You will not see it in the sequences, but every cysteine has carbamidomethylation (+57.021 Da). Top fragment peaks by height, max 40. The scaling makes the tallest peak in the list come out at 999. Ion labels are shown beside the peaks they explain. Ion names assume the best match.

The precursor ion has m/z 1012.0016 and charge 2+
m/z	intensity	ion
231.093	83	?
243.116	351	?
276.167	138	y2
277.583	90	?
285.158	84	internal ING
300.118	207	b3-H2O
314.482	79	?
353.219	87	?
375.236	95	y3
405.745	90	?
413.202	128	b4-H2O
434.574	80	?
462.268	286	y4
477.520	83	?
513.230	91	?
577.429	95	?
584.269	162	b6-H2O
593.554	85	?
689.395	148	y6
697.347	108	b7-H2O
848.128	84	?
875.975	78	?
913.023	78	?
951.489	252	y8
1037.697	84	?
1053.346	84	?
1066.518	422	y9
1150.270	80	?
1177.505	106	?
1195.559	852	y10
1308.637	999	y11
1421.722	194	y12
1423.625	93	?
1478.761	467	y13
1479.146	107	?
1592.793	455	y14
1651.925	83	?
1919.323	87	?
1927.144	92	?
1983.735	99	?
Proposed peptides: {"ETSINGLLEDFDNISVTR": 0.99}
PTMs: none; Formula: C86H139N23O33; Mass error: -0.9 ppm; Intensity explained: 68%; Neutral mass: 2021.989 Da

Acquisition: Experimental condition: run type: standard. Fragmentation type: HCD. No biological sample was used; the peptides were synthesised.